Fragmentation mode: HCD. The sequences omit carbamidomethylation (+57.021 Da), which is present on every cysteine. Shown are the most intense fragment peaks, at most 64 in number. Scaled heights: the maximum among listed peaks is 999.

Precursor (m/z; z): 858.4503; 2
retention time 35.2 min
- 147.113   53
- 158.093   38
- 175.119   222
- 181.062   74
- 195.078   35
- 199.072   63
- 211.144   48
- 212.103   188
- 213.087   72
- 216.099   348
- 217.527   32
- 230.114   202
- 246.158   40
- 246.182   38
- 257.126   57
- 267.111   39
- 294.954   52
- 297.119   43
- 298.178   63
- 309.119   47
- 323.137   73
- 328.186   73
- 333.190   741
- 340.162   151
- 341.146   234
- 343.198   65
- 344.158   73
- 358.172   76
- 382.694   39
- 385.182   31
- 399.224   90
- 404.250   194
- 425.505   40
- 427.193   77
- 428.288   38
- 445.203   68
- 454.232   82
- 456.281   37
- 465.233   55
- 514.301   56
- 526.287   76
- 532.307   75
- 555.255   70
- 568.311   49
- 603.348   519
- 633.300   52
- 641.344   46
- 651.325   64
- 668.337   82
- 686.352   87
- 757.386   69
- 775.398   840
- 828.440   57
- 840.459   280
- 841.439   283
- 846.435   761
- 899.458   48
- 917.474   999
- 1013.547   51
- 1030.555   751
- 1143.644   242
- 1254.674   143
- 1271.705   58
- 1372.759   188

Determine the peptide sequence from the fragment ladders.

Precursor: m/z 858.4503; charge: 2+; neutral mass: 1714.886 Da.

y-ion series, C-terminus onward, starting at 19.018 (water plus a proton):
y1 147.113: +128.095 = K
y2 246.182: +99.069 = V
y4 404.250: +158.068 = maybe A + S, or G + T; order not shown
y5 532.307: +128.057 = Q
y6 603.348: +71.041 = A
y8 775.398: +172.050 = maybe D + G; order not shown
y9 846.435: +71.037 = A
y10 917.474: +71.039 = A
y11 1030.555: +113.081 = L/I
y12 1143.644: +113.089 = L/I
y13 1271.705: +128.061 = Q
y14 1372.759: +101.054 = T
Interval from the last y ion to the full peptide (MH+): 343.13 = a stretch of undetermined residues

b series | from N-terminus | start H+ (1.007):
b2 216.099: +215.092 = maybe N + T, or Q + S; order not shown
b3 344.158: +128.059 = Q
b4 445.203: +101.045 = T
b6 686.352: +241.149 = maybe L/I + Q; order not shown

Combined: [215.092]QTQLLAA[172.050]AQ[158.068]VK. These steps give only the mass of each gap. Leu and Ile weigh the same, so both are written L.

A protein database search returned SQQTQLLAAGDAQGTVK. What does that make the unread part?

215.092 = SQ (calculated 215.091)
172.050 = GD (calculated 172.048)
158.068 = GT (calculated 158.069)
The peptide's calculated mass is 1714.885 Da.

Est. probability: 0.99
Peak assignments:
- 147.113: y1
- 199.072: b2-NH3
- 212.103: internal QT-H2O
- 216.099: b2
- 230.114: internal QT
- 246.182: y2
- 257.126: internal QQ
- 340.162: internal QQT-H2O
- 343.198: internal TQL
- 344.158: b3
- 358.172: internal QQT
- 404.250: y4
- 427.193: b4-H2O
- 445.203: b4
- 456.281: internal TQLL
- 514.301: y5-H2O
- 532.307: y5
- 555.255: b5-H2O
- 603.348: y6
- 668.337: b6-H2O
- 686.352: b6
- 757.386: y8-H2O
- 775.398: y8
- 846.435: y9
- 899.458: y10-H2O
- 917.474: y10
- 1030.555: y11
- 1143.644: y12
- 1254.674: y13-NH3
- 1271.705: y13
- 1372.759: y14